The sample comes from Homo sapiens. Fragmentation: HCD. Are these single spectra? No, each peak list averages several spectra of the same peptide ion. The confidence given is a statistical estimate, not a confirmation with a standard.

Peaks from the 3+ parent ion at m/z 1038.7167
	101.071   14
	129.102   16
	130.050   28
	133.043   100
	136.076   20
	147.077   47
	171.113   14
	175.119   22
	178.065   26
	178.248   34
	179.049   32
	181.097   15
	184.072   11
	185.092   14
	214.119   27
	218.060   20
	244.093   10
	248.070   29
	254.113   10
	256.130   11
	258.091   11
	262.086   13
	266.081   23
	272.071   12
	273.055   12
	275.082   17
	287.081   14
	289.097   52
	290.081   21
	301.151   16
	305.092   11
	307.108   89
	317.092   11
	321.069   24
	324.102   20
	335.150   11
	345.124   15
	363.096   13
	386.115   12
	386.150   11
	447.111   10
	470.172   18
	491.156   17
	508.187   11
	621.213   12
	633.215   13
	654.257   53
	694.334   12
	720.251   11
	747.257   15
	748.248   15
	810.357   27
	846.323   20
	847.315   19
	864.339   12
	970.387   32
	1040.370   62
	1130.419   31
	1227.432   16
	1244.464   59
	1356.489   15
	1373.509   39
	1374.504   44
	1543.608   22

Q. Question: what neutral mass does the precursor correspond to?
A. 3113.128 Da, calculated as (m/z − 1.00728) × 3.

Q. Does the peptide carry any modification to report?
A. Yes, it is modified: carbamidomethylation on C4, carbamidomethylation on C5, carbamidomethylation on C9, carbamidomethylation on C14, carbamidomethylation on C19, carbamidomethylation on C20 and carbamidomethylation on C25.

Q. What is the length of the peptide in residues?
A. The peptide has 26 residues.

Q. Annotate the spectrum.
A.
mz,ion
147.077,y1
307.108,y2
470.172,y3
654.257,y5
810.357,y6
970.387,y7
1130.419,y8
1244.464,y9
1373.509,y10
1543.608,y12
214.119,b2
301.151,b3
621.213,b5
864.339,b8
130.050,y1-NH3
289.097,y2-H2O
290.081,y2-NH3
1227.432,y9-NH3
1356.489,y10-NH3
747.257,b7-H2O
748.248,b7-NH3
846.323,b8-H2O
847.315,b8-NH3
171.113,int(GL)
185.092,int(PS)
218.060,int(C(cam)G)
244.093,int(DQ)
248.070,int(SC(cam))
275.082,int(NC(cam))
287.081,int(C(cam)GS-H2O)
305.092,int(C(cam)GS)
321.069,int(C(cam)C(cam))
324.102,int(YC(cam))
363.096,int(C(cam)SD)
491.156,int(C(cam)SDQ)
508.187,int(PSYC(cam))
101.071,imm(Q)
133.043,imm(C(cam))
136.076,imm(Y)
1374.504,y10+i

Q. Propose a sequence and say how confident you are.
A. VNSC(cam)C(cam)GSVC(cam)SDQGC(cam)GLENC(cam)C(cam)RPSYC(cam)Q
Assignment confidence: 0.99

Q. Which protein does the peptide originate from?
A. Keratin-associated protein 4-4 (KRTAP4-4, Q9BYR3), residues 2 to 27.

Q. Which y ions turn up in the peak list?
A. y1, y2, y3, y5, y6, y7, y8, y9, y10 and y12.

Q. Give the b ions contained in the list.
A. b2, b3, b5 and b8.

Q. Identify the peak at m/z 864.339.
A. m/z 864.339: b8, the first 8 residues (VNSCCGSV), charge 1+.